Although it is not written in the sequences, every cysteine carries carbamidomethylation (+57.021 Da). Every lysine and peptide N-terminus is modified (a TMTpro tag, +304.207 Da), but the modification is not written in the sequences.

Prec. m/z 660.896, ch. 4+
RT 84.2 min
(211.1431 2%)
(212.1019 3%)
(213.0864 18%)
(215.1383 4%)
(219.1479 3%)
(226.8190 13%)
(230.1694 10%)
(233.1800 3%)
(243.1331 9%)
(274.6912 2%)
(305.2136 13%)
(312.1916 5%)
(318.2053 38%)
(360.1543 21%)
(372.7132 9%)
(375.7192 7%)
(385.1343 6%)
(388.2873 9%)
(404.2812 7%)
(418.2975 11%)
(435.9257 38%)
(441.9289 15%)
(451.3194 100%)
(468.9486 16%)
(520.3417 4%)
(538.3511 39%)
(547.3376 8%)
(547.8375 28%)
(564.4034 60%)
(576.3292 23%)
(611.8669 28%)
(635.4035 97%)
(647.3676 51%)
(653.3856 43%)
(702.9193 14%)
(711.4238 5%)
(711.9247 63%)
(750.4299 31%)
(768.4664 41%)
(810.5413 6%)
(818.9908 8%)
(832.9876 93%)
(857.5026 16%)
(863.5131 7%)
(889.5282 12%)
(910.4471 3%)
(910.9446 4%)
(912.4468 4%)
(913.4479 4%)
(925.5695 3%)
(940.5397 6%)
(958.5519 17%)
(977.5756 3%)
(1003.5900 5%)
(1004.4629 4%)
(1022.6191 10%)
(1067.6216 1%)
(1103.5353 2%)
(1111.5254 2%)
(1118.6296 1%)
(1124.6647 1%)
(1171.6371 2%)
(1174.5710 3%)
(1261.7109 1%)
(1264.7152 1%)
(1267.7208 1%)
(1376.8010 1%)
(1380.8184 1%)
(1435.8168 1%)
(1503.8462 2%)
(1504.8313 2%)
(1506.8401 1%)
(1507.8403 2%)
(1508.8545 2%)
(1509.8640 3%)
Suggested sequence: LEDKQTVLEIIDPSK (high)
Mods: only the fixed ones
Chemical formula: C100[13C]21H205N21[15N]6O36
Intensity explained: 63%
Backbone bonds with an ion: 12 of 14
Species: Bdellovibrio bacteriovorus
Precursor neutral mass: 2639.555 Da
Order not fixed by the main ion series: D3-K4, T6-V7
Fragment matches: DP internal (213.0864) | LE-CO internal (215.1383) | LE internal (243.1331) | whole tag (305.2136) | y3^2 (318.2053) | y4^2 (375.7192) | b1 (418.2975) | y1 (451.3194) | y2-H2O (520.3417) | y2 (538.3511) | b2 (547.3376) | b4^2 (547.8375) | b5^2 (611.8669) | y3 (635.4035) | b6-H2O^2 (653.3856) | b7-H2O^2 (702.9193) | b7^2 (711.9247) | y4 (750.4299) | b8^2 (768.4664) | b9^2 (832.9876) | y5 (863.5131) | b10^2 (889.5282) | b12^2 (1003.5900)
Likely co-fragmented peptide: VGDAPITPDFVLK (3+), giving y2 (564.4034) | b3 (576.3292) | b4 (647.3676) | y4 (810.5413) | b6 (857.5026) | y5 (925.5695) | b7 (958.5519) | y6 (1022.6191)

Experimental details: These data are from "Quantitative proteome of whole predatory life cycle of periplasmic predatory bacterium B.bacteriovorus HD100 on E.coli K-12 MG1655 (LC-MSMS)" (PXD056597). The biological material was derived from Bdellovibrio bacteriovorus HD100. Conditions of this sample: strain: HD100 and K-12 MG1655; material: cell pellet; genotype: wild type; medium: Ca/HEPES buffer. Proteins were subjected to digestion with trypsin. Acquisition was done on Orbitrap Fusion Lumos.